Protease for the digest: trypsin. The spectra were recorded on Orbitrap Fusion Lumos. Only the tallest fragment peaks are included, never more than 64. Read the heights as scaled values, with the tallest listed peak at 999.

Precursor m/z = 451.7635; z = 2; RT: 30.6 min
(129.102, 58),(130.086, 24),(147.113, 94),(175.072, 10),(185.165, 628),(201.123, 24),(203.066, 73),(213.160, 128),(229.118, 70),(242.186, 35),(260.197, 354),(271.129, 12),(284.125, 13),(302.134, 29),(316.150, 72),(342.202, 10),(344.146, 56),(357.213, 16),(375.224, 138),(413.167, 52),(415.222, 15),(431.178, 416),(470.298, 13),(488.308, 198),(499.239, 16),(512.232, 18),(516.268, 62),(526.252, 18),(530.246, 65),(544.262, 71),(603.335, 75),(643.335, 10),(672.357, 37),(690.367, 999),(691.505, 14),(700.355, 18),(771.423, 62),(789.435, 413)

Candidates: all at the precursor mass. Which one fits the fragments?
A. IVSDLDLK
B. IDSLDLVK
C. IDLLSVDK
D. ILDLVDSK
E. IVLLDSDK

A
Match counts for b and y ions: 10 for A, 5 for B, 4 for C, 3 for D and 4 for E.

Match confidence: 99%
Ions assigned:
129.102 → y1-H2O
130.086 → y1-NH3
147.113 → y1
175.072 → SD-CO internal
185.165 → a2
201.123 → DL-CO internal
203.066 → SD internal
213.160 → b2
229.118 → DL internal
242.186 → y2-H2O
260.197 → y2
284.125 → VSD-H2O internal
302.134 → VSD internal
316.150 → SDL internal
342.202 → LDL internal
344.146 → DLD internal
357.213 → y3-H2O
375.224 → y3
415.222 → b4
431.178 → SDLD internal
470.298 → y4-H2O
488.308 → y4
603.335 → y5
643.335 → b6
672.357 → y6-H2O
690.367 → y6
771.423 → y7-H2O
789.435 → y7